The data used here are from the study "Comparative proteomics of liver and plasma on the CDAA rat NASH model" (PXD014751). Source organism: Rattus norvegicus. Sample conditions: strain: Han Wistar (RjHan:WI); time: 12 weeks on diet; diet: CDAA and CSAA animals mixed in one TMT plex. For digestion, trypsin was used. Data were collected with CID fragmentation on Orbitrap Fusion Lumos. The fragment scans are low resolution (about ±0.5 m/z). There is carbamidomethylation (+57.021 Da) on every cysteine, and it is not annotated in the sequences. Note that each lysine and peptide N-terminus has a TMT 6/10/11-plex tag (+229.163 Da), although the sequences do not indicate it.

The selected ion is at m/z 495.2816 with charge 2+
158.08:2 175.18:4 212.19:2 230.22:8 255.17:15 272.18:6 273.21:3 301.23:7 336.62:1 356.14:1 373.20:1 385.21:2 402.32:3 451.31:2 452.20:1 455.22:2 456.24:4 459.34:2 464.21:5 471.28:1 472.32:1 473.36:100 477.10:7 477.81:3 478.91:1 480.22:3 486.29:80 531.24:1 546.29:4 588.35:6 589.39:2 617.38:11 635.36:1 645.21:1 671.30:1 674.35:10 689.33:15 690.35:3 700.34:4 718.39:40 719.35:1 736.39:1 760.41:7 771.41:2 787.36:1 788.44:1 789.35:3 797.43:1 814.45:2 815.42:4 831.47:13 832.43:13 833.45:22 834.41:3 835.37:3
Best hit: ATGSATPR
Confidence: almost certain, 99%
Also possible: nothing close
PTMs: only the fixed ones | Molecular formula: C38[13C]4H73N12[15N]O14 | Error: -1.8 ppm | Intensity explained: 47% | Protein: H1.3 linker histone, cluster member (H4f3, M0R7B4) | Organism: Rattus norvegicus | Stretches of unproven order: none
Peak identities:
- y1, 175.18
- y2, 272.18
- y6, 588.35
- y7, 689.33
- b1, 301.23
- b2, 402.32
- b3, 459.34
- b4, 546.29
- b5, 617.38
- b6, 718.39
- b7, 815.42
- y2-NH3, 255.17
- b2-NH3, 385.21
- b6-H2O, 700.34
- precursor-H2O++, 486.29
- y7 M+1, 690.35
- b6 M+1, 719.35